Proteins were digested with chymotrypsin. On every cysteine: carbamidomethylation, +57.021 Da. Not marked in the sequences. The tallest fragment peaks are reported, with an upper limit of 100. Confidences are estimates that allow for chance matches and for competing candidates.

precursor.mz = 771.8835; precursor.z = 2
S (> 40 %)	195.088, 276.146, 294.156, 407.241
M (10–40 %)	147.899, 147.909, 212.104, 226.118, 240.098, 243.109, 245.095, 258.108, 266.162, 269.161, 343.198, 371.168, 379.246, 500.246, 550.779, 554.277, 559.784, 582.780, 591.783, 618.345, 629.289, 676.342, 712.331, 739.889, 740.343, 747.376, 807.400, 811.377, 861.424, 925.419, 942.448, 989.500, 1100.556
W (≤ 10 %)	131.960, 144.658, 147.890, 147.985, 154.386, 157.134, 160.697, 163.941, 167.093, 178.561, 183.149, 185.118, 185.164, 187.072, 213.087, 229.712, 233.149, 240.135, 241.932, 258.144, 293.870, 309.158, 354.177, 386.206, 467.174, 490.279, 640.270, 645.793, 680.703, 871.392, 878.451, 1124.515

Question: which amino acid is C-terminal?
L/I = leucine or isoleucine.

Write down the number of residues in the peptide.
The peptide is 14 residues long.

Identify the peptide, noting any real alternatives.
HGVIM[Oxidation]ADANKEQTL (prob. 99%)

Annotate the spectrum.
167.093 a2; 187.072 AD internal; 195.088 b2; 233.149 y2; 240.098 EQ-H2O internal; 240.135 KE-H2O internal; 258.108 EQ internal; 258.144 KE internal; 266.162 a3; 276.146 b3-H2O; 294.156 b3; 343.198 y3-H2O; 379.246 a4; 386.206 KEQ internal; 407.241 b4; 490.279 b5-CH4SO; 500.246 NKEQ internal; 554.277 b5; 582.780 b11-H2O 2+; 591.783 b11 2+; 618.345 y5; 676.342 b7-CH4SO; 739.889 precursor-CH4SO 2+; 740.343 b7; 747.376 b8-CH4SO; 811.377 b8; 861.424 b9-CH4SO; 925.419 b9; 989.500 y9

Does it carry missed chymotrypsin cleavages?
It has none.